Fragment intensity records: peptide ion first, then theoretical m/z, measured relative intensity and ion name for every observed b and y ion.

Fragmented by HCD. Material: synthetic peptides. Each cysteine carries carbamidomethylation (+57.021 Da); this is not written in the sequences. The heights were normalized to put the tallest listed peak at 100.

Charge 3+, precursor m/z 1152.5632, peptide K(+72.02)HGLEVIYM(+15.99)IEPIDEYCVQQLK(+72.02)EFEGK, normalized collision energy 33
147.113 ... 42 y1, 204.134 ... 36 y2, 333.177 ... 29 y3, 338.182 ... 47 b2, 425.245 ... 29 b7^2, 480.245 ... 49 y4
580.294 ... 31 b9^2, 609.288 ... 75 y5, 736.399 ... 84 b6, 809.404 ... 59 y6, 849.483 ... 100 b7, 922.488 ... 58 y7
1012.546 ... 87 b8, 1159.582 ... 75 b9, 1178.605 ... 36 y9, 1272.666 ... 35 b10, 1401.708 ... 49 b11

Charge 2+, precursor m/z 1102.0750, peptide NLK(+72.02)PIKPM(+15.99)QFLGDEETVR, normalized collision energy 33
175.119 ... 20 y1, 228.134 ... 23 b2, 274.187 ... 3 y2, 375.235 ... 13 y3, 428.250 ... 86 b3, 504.278 ... 14 y4
525.303 ... 5 b4, 633.320 ... 61 y5, 638.387 ... 3 b5, 719.338 ... 15 y12^2, 748.347 ... 5 y6, 766.482 ... 12 b6
783.385 ... 19 y13^2, 805.369 ... 28 y7, 888.453 ... 29 y15^2, 918.453 ... 18 y8, 965.485 ... 4 b16^2, 988.512 ... 17 y16^2
1045.054 ... 2 y17^2, 1065.521 ... 20 y9, 1193.580 ... 14 y10, 1340.615 ... 3 y11, 1437.668 ... 100 y12, 1565.763 ... 9 y13
1678.847 ... 3 y14, 1775.900 ... 26 y15, 1976.016 ... 2 y16

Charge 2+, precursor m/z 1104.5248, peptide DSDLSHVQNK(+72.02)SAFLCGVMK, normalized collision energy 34
147.113 ... 51 y1, 278.153 ... 83 y2, 318.093 ... 48 b3, 377.222 ... 20 y3, 434.243 ... 54 y4, 655.268 ... 100 b6
754.337 ... 58 b7, 882.395 ... 39 b8, 1501.692 ... 36 b13

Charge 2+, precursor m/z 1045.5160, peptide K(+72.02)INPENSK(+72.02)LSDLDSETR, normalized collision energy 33
175.119 ... 97 y1, 276.167 ... 28 y2, 314.207 ... 43 b2, 428.250 ... 53 b3, 492.241 ... 100 y4, 607.268 ... 16 y5
720.352 ... 33 y6, 835.379 ... 25 y7, 922.411 ... 49 y8, 1035.495 ... 62 y9, 1322.643 ... 23 y11, 1662.782 ... 32 y14

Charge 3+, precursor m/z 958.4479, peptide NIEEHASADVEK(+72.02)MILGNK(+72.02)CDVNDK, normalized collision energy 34
147.113 ... 21 y1, 228.134 ... 10 b2, 262.140 ... 16 y2, 357.177 ... 6 b3, 376.183 ... 43 y3, 475.251 ... 22 y4
484.209 ... 5 b9^2, 486.219 ... 10 b4, 590.278 ... 22 y5, 598.265 ... 4 b11^2, 623.278 ... 18 b5, 694.315 ... 26 b6
698.323 ... 36 b12^2, 763.843 ... 5 b13^2, 781.348 ... 11 b7, 852.385 ... 13 b8, 905.438 ... 6 b16^2, 967.412 ... 45 b9
1066.480 ... 46 b10, 1121.489 ... 24 y9, 1195.523 ... 100 b11, 1395.639 ... 41 b12, 1526.679 ... 28 b13, 1639.763 ... 12 b14

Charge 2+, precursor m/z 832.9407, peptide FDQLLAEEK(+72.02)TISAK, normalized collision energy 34
147.113 ... 8 y1, 218.150 ... 8 y2, 263.103 ... 25 b2, 305.182 ... 32 y3, 391.161 ... 83 b3, 418.266 ... 18 y4
504.245 ... 24 b4, 519.314 ... 23 y5, 617.329 ... 5 b5, 688.366 ... 2 b6, 719.430 ... 18 y6, 817.409 ... 1 b7
848.472 ... 24 y7, 946.452 ... 1 b8, 977.515 ... 42 y8, 1048.552 ... 100 y9, 1161.636 ... 69 y10, 1274.720 ... 19 y11
1402.779 ... 1 y12, 1517.806 ... 1 y13

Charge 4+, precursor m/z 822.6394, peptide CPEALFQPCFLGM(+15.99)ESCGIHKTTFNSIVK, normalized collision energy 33
147.113 ... 18 y1, 571.254 ... 4 b5, 574.294 ... 4 y15^3, 846.381 ... 100 b7, 857.411 ... 35 y22^3, 1103.465 ... 26 b9

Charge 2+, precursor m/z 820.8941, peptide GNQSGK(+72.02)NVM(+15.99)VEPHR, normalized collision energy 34
172.072 ... 12 b2, 175.119 ... 27 y1, 300.130 ... 9 b3, 312.178 ... 6 y2, 387.162 ... 5 b4, 409.231 ... 100 y3
444.184 ... 4 b5, 538.273 ... 31 y4, 627.817 ... 2 y10^2, 637.342 ... 18 y5, 644.300 ... 3 b6, 671.333 ... 1 y11^2
735.362 ... 2 y12^2, 758.343 ... 2 b7, 784.377 ... 26 y6, 857.411 ... 4 b8, 883.445 ... 16 y7, 997.488 ... 27 y8
1197.604 ... 9 y9, 1254.626 ... 21 y10, 1341.658 ... 17 y11, 1469.717 ... 1 y12